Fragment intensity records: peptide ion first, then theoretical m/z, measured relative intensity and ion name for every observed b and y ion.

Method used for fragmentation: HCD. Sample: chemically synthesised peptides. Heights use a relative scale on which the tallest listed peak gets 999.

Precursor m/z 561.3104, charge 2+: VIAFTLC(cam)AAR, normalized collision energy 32
175.119 = 60 [y1]
213.160 = 380 [b2]
284.197 = 130 [b3]
317.193 = 30 [y3]
419.716 = 20 [y7++]
477.224 = 120 [y4]
590.308 = 140 [y5]
691.356 = 320 [y6]
805.428 = 120 [b7]
838.424 = 320 [y7]
909.461 = 999 [y8]
1022.545 = 50 [y9]

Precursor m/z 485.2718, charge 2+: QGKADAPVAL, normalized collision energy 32
132.102 = 609 [y1]
203.139 = 909 [y2]
286.145 = 20 [b6++]
314.182 = 30 [b3]
334.672 = 999 [b7++]
384.206 = 110 [b8++]
385.219 = 50 [b4]
399.260 = 50 [y4]
419.725 = 30 [b9++]
500.246 = 40 [b5]
571.283 = 440 [b6]
668.336 = 40 [b7]
767.405 = 290 [b8]
838.442 = 120 [b9]

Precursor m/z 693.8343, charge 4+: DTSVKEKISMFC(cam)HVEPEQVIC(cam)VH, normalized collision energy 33
156.077 = 999 [y1]
217.082 = 140 [b2]
255.145 = 250 [y2]
264.634 = 50 [y4++]
304.114 = 50 [b3]
314.168 = 20 [y5++]
403.182 = 40 [b4]
415.176 = 370 [y3]
451.253 = 50 [b8++]
491.245 = 190 [y8++]
494.769 = 10 [b9++]
521.915 = 70 [b13+++]
528.260 = 350 [y4]
531.277 = 10 [b5]
554.937 = 30 [b14+++]
597.952 = 90 [b15+++]
627.328 = 160 [y5]
630.303 = 50 [b16+++]
660.320 = 70 [b6]
713.839 = 10 [b12++]
716.003 = 10 [b18+++]
755.387 = 60 [y6]
782.368 = 140 [b13++]
788.415 = 80 [b7]
831.903 = 60 [b14++]
884.429 = 30 [y7]
896.424 = 170 [b15++]
901.499 = 20 [b8]
936.416 = 20 [y15++]
981.482 = 80 [y8]
1009.471 = 60 [b17++]
1073.501 = 40 [b18++]
1110.525 = 20 [y9]
1123.035 = 10 [b19++]

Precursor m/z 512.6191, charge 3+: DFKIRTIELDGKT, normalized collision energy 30
120.066 = 615 [y1]
248.160 = 81 [y2]
263.103 = 182 [b2]
267.150 = 30 [y5++]
305.182 = 403 [y3]
330.695 = 71 [b5++]
381.219 = 50 [b6++]
391.198 = 30 [b3]
420.209 = 141 [y4]
437.761 = 101 [b7++]
502.282 = 313 [b8++]
504.282 = 81 [b4]
516.788 = 121 [y9++]
533.293 = 151 [y5]
558.824 = 343 [b9++]
573.330 = 777 [y10++]
616.338 = 615 [b10++]
637.377 = 999 [y11++]
644.848 = 303 [b11++]
660.383 = 71 [b5]
662.336 = 131 [y6]
708.896 = 182 [b12++]
710.912 = 40 [y12++]
761.430 = 30 [b6]
775.420 = 20 [y7]
874.515 = 71 [b7]
876.467 = 20 [y8]
1003.557 = 131 [b8]
1116.641 = 81 [b9]
1288.690 = 50 [b11]